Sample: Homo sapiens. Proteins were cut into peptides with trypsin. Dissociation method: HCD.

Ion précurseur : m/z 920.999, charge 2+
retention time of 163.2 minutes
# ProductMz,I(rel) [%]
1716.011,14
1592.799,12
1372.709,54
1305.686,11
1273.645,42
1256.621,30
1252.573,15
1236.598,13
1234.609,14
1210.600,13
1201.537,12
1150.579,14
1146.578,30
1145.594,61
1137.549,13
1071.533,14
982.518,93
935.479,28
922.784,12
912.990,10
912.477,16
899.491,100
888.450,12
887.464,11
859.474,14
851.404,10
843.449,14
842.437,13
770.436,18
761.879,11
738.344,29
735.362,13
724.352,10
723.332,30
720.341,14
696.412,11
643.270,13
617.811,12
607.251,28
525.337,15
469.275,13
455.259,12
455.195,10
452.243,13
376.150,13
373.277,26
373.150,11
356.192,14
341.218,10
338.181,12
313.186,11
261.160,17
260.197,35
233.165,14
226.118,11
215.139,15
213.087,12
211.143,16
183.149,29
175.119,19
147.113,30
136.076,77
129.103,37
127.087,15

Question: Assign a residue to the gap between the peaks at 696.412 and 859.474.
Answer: The gap comes to 163.062. The residue that fits is tyrosine (Y), residue mass 163.063.

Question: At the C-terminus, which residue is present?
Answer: Residue: lysine (K).

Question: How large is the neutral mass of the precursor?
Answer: 1839.983 Da = 2 × (m/z − 1.00728).

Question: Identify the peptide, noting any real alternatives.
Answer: {"[Carbamyl]-LPSKVQYPDYYAIIK": 0.99}

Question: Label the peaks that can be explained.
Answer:
  129.103 a(1)
  136.076 imm(Y)
  147.113 y(1)
  213.087 int. PD
  260.197 y(2)
  313.186 a(3)
  373.277 y(3)
  376.150 int. YPD
  452.243 b(4)-NH3
  469.275 b(4)
  617.811 b(10)++
  696.412 b(6)
  723.332 int. PDYYAI
  770.436 y(6)
  842.437 b(7)-NH3
  859.474 b(7)
  912.477 parent-NH3++
  982.518 y(8)
  1071.533 b(9)
  1145.594 y(9)
  1234.609 b(10)
  1256.621 y(10)-NH3
  1273.645 y(10)
  1372.709 y(11)